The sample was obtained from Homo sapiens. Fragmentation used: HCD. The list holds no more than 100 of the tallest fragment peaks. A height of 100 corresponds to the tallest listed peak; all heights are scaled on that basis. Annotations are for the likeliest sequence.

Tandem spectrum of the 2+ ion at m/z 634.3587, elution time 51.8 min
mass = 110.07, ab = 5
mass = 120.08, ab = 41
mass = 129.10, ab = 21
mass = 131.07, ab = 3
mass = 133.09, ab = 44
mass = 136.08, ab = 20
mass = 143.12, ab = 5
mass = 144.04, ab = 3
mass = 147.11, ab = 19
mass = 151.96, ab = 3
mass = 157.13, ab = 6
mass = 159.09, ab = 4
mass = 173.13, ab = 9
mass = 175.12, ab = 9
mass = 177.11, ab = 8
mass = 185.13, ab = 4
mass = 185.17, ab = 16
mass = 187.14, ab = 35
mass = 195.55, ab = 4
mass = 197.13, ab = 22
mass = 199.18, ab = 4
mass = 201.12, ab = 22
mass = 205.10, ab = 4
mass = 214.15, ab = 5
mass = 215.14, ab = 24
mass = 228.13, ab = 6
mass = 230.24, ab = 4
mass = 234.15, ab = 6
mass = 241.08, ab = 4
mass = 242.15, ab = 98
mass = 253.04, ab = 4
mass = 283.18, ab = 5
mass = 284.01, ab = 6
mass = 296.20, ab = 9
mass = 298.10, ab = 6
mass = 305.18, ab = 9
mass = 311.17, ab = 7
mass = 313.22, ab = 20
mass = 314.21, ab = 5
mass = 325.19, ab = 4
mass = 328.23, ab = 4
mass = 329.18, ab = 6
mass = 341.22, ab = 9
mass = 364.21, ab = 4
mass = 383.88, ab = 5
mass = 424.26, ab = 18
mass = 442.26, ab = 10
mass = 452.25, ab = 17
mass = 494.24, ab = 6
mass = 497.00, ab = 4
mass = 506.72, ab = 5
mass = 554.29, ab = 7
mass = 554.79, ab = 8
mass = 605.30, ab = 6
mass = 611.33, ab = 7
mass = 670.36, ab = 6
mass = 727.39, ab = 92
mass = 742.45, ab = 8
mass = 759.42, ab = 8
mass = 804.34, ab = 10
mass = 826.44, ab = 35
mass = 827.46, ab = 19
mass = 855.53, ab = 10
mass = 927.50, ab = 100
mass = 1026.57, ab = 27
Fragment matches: y1 (147.11), y2 (234.15), y3 (305.18), y4 (452.25), y6 (670.36), y7 (727.39), y8 (826.44), y9 (927.50), y10 (1026.57), b3 (242.15), b4 (341.22), b5 (442.26), y1-18 (129.10), b5-18 (424.26), a3 (214.15), a4 (313.22), internal AL-28 (157.13), internal VT-28 (173.13), internal AL (185.13), internal VT (201.12), internal VGA (228.13), internal LVT-18 (296.20), internal LVT (314.21), internal TVGA (329.18), immonium F (120.08)
Suggested sequence: GALVTVGAFFASK - 0.99
Elemental formula: C60H94N14O16
Calculated mass: 1266.6972 Da
Precursor error: +4.4 ppm
Explained intensity: 62%
Measured neutral mass: 1266.703 Da